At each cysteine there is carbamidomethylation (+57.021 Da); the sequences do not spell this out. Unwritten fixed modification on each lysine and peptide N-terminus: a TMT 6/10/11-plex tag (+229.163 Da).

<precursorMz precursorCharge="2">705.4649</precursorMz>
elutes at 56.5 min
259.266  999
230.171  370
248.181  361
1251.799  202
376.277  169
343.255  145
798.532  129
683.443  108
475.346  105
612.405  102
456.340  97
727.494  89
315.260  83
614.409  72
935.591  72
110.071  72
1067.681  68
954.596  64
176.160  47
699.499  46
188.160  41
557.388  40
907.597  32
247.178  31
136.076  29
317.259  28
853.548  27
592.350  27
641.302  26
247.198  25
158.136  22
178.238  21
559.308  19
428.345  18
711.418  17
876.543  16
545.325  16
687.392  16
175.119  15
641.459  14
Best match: LITGIAHVK
ID confidence: 0.99
Elemental formula: C60[13C]8H118N14[15N]2O15; Calculated monoisotopic mass: 1408.9172 Da; Error: -1.4 ppm; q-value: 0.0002; Order not shown by the fragments: none
Matched peaks: 110.071: imm. H | 230.171: cleaved tag | 315.260: a1 | 343.255: b1 | 376.277: y1 | 428.345: a2 | 456.340: b2 | 475.346: y2 | 557.388: b3 | 612.405: y3 | 614.409: b4 | 683.443: y4 | 699.499: a5 | 727.494: b5 | 798.532: b6 | 853.548: y6 | 907.597: a7 | 935.591: b7 | 954.596: y7 | 1067.681: y8

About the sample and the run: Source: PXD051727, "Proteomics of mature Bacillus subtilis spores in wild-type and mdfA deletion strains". The sample derives from Bacillus subtilis PY79. Recorded for this sample: strain: PY79; material: mature spores; extract: high pH reversed-phase peptide fraction; fraction: 8. Digestion enzyme: trypsin. Spectra from Orbitrap Fusion.